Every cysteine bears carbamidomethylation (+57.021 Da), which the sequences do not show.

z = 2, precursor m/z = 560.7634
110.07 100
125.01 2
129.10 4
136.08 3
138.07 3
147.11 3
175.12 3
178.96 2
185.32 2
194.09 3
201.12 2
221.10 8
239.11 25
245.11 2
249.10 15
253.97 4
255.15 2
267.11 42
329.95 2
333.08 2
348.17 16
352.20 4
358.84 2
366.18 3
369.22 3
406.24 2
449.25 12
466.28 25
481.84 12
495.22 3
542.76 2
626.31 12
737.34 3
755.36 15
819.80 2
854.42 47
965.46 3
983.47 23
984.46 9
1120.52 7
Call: HEVECPPPR
Confidence: very strong
Close rivals: -
Formula: C47H73N15O15S
Error: -0.8 ppm
Intensity explained: 84%
Backbone bonds with an ion: 7 of 8
From protein: Lysine--tRNA ligase (LOC118273186, A0A9R0DRR1)
Protein positions: 432-440
Measured neutral mass: 1119.512 Da
Residues the ladder does not order: none
Fragment matches: [(110.07, "immonium H"), (175.12, "y1"), (239.11, "a2"), (249.10, "b2-H2O"), (255.15, "y2-NH3"), (267.11, "b2"), (348.17, "b3-H2O"), (352.20, "y3-NH3"), (366.18, "b3"), (369.22, "y3"), (449.25, "y4-NH3"), (466.28, "y4"), (495.22, "b4"), (626.31, "y5"), (737.34, "y6-H2O"), (755.36, "y6"), (854.42, "y7"), (965.46, "y8-H2O"), (983.47, "y8"), (1120.52, "p")]

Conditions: The study's record names Spodoptera frugiperda and Trichoplusia ni. Recorded for this sample: strain: Sf21; material: cells; extract: tryptic peptides, high pH reversed-phase prefractionated; method: MaxQuant Andromeda peak list, HCD FTMS. Proteolytic enzyme: trypsin. The peak lists were processed by MaxQuant, which moves fragments of known charge to their 1+ m/z.